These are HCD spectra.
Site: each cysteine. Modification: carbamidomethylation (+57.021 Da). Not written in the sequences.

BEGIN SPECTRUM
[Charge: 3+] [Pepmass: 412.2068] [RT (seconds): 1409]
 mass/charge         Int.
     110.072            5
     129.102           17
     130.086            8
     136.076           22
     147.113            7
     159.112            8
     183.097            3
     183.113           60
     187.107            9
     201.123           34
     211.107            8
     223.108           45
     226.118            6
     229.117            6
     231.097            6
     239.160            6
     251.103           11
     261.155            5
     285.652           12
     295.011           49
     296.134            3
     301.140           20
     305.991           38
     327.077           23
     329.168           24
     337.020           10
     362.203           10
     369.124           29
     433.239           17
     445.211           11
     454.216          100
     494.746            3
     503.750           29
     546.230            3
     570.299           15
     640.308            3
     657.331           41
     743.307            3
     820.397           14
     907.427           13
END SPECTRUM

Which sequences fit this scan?
  EVVSYSHATNK: 0.99

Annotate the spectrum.
immonium H (110.072) | y1-H2O (129.102) | y1-NH3 (130.086) | immonium Y (136.076) | y1 (147.113) | int(VS-CO) (159.112) | int(VS) (187.107) | a2 (201.123) | b2-H2O (211.107) | int(SY-CO) (223.108) | b2 (229.117) | int(SY) (251.103) | y2 (261.155) | y5++ (285.652) | int(SHA) (296.134) | y6++ (329.168) | y3 (362.203) | y4 (433.239) | y8-H2O++ (445.211) | y8++ (454.216) | y9-H2O++ (494.746) | y9++ (503.750) | y5 (570.299) | y6-NH3 (640.308) | y6 (657.331) | y7 (820.397) | y8 (907.427)

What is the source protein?
SAGA-associated factor 29 (SGF29, Q96ES7), residues 179 to 189.

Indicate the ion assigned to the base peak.
Assignment for m/z 454.216: y8++, i.e. the last 8 residues (SYSHATNK), charge 2+.

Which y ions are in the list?
y1, y2, y3, y4, y5, y6, y7, y8 and y9.